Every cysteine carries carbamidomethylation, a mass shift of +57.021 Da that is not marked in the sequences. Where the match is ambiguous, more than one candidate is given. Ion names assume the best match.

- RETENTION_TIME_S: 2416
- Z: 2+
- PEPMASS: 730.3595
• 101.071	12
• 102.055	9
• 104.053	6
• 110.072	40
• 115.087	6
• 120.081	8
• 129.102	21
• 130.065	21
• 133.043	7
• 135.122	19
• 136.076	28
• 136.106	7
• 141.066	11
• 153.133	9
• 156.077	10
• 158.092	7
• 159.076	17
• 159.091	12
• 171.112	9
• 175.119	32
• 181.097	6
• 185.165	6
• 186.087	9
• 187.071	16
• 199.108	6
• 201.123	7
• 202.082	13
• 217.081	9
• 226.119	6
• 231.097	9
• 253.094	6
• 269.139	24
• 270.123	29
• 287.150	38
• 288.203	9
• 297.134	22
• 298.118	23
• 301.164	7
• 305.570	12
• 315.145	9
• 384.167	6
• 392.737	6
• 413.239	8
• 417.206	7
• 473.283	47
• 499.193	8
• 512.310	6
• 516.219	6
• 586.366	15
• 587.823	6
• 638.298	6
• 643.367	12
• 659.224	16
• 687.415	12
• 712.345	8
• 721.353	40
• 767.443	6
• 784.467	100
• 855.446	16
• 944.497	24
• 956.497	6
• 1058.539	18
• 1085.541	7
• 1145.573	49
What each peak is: 175.119 (y1), 288.203 (y2), 473.283 (y4), 586.366 (y5), 687.415 (y6), 784.467 (y7), 392.737 (y7 2+), 944.497 (y8), 1058.539 (y9), 1145.573 (y10), 315.145 (b2), 516.219 (b4), 158.092 (y1-NH3), 767.443 (y7-NH3), 297.134 (b2-H2O), 298.118 (b2-NH3), 384.167 (b3-H2O), 499.193 (b4-NH3), 659.224 (b5-NH3), 101.071 (a1), 287.150 (a2), 721.353 (parent-H2O 2+), 171.112 (internal IG), 181.097 (internal PT-H2O), 186.087 (internal GQ), 199.108 (internal PT), 202.082 (internal SN), 133.043 (C(cam) immonium), 159.091 (W immonium)
Match: QWSNCPTIGQIR, 0.99
Formula: C62H98N20O19S
Matched intensity: 57%
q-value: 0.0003
Source protein: Cathepsin B (Ctsb, P10605)
Location: 89-100
Species: Mus musculus
Cleavage: one end was not made by the enzyme

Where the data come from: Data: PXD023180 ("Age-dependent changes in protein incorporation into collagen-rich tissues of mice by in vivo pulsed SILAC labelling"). The material is from Mus musculus. Sample conditions: treatment: pulsed SILAC heavy lysine diet. Peptides were generated by digestion with trypsin. The data were collected using HCD fragmentation.